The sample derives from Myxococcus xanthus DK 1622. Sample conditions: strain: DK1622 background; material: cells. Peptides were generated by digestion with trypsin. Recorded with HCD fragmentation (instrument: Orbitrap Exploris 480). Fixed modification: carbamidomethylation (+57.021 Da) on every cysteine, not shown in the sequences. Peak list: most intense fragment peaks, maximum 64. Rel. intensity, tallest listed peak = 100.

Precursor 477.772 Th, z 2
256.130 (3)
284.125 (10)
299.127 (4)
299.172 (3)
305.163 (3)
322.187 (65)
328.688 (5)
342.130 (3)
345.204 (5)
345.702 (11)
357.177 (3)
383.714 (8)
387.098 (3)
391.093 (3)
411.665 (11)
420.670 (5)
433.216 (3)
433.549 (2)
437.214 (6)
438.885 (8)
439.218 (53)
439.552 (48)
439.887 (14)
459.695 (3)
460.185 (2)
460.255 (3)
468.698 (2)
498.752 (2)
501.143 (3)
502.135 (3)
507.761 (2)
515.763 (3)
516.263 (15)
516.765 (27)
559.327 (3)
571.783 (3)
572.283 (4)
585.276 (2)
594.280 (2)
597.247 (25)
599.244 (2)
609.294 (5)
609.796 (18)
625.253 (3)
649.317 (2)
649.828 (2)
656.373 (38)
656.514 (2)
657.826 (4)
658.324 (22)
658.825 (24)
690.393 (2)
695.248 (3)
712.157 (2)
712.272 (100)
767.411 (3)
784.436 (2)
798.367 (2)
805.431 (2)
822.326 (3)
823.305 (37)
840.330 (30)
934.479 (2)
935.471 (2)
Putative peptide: VAQPVDVAR
Assignment confidence: probable
Alternative assignments: none close
Molecular formula: C41H71N13O13
Calculated mass: 953.5294 Da
Intensity explained: 9%
Bonds covered: 4 of 8
Organism: Myxococcus xanthus
Stretches of unproven order: V1-A2, D6-R9
Labelled peaks:
* 299.172 = b3
* 328.688 = y6^2+
* 383.714 = y7-H2O^2+
* 460.255 = y4
* 559.327 = y5
* 656.373 = y6
* 767.411 = y7-NH3
* 784.436 = y7
Probably mixed in: LQDCDFR, 2+, precursor 477.21. Ions: y2 322.187, b3 357.177, y3 437.214, y4 597.247, y5 712.272, y6 840.330